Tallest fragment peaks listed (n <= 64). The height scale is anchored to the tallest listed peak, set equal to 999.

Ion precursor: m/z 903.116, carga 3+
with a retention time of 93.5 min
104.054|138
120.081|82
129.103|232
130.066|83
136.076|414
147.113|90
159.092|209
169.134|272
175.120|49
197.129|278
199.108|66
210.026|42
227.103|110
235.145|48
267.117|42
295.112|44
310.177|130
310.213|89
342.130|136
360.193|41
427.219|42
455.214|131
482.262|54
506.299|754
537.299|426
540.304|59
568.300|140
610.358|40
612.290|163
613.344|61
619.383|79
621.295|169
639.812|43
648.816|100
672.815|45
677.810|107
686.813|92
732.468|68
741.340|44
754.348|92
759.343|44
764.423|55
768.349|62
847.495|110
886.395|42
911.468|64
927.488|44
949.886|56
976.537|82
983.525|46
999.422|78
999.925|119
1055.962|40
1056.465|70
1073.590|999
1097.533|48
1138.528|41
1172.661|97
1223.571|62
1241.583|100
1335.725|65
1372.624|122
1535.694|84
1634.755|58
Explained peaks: 147.113 is y1, 310.177 is y2, 506.299 is y4, 619.383 is y5, 732.468 is y6, 847.495 is y7, 976.537 is y8, 1073.590 is y9, 537.299 is y9²⁺, 1172.661 is y10, 1335.725 is y11, 197.129 is b2, 310.213 is b3, 482.262 is b5, 610.358 is b6, 911.468 is b8, 1097.533 is b10, 1241.583 is b12, 621.295 is b12²⁺, 1372.624 is b13, 686.813 is b13²⁺, 1535.694 is b14, 768.349 is b14²⁺, 1634.755 is b15, 129.103 is y1-H2O, 1223.571 is b12-H2O, 612.290 is b12-H2O²⁺, 677.810 is b13-H2O²⁺, 759.343 is b14-H2O²⁺, 169.134 is a2, 199.108 is internal PE-CO, 227.103 is internal PE, 267.117 is internal MY-CO, 295.112 is internal MY, 342.130 is internal PED, 360.193 is internal YVP, 455.214 is internal PEDL, 568.300 is internal PEDLL, 104.054 is Imm-M, 136.076 is Imm-Y, 159.092 is Imm-W
Possible sequences:
1. PVLGDKWDGEGSMYVPEDLLPVYK - 99%
Calculated monoisotopic mass: 2706.3251 Da; Matched intensity: 82%; Protein: Pyridoxal kinase (PDXK, O00764); Position in protein: 114-137; Precursor neutral mass: 2706.326 Da; Residues the ladder does not order: P1-V2, G4-D5, W7-D8, G9-E10, G11-S12, P21-V22

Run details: The sample material stems from Homo sapiens. Experimental condition: material: bladder tissue; method: LC-MS/MS, Q Exactive HF. For these spectra the fragmentation method was HCD.